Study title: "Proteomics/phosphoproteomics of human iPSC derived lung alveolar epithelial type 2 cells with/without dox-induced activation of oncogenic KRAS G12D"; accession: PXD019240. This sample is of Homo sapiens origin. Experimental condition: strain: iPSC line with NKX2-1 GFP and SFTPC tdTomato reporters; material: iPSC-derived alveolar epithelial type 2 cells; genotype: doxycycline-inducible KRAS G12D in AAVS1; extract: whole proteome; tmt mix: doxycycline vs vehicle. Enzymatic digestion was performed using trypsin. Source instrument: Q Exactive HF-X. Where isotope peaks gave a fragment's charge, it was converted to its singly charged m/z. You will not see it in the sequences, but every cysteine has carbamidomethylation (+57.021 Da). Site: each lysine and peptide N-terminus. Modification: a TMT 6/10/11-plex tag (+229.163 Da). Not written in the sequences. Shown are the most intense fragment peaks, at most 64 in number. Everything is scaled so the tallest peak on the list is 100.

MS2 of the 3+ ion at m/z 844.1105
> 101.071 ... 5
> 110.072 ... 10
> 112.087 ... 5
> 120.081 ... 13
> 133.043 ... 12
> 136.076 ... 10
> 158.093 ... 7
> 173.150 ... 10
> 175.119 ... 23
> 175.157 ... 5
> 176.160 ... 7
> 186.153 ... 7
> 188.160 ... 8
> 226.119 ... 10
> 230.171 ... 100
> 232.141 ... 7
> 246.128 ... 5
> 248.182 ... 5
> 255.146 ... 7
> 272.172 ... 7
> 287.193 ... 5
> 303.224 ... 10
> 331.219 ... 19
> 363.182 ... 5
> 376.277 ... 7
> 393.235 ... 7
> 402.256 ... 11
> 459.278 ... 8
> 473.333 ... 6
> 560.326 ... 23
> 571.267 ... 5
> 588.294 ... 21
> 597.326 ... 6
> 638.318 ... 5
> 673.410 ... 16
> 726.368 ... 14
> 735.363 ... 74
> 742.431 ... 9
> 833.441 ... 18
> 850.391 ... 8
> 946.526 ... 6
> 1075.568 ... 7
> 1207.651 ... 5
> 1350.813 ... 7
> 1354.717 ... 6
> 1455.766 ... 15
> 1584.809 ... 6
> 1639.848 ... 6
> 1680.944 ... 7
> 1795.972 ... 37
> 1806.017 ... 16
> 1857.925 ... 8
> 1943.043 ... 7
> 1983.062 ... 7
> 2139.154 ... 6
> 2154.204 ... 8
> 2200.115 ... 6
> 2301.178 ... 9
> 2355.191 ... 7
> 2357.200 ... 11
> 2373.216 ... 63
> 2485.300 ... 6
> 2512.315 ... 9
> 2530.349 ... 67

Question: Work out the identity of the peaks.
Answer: 101.071 is immonium Q, 112.087 is immonium R-NH3, 120.081 is immonium F, 133.043 is immonium C(cam), 158.093 is y1-NH3, 175.119 is y1, 226.119 is internal-PQ, 230.171 is cleaved tag, 232.141 is y2, 303.224 is a1, 331.219 is b1, 363.182 is y3, 402.256 is b2, 459.278 is b3, 560.326 is b4, 571.267 is y5-NH3, 588.294 is y5, 673.410 is b5, 735.363 is y6, 833.441 is b6, 850.391 is y7, 946.526 is b7, 1075.568 is b8, 1207.651 is y8, 1354.717 is y9, 1455.766 is y10, 1584.809 is y11, 1680.944 is b11, 1795.972 is b12, 1857.925 is y13, 1943.043 is b13, 2200.115 is y17

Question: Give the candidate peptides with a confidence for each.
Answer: {"TAGTICLETFKDFPQMGR": 0.99}

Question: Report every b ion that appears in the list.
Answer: b1, b2, b3, b4, b5, b6, b7, b8, b11, b12 and b13.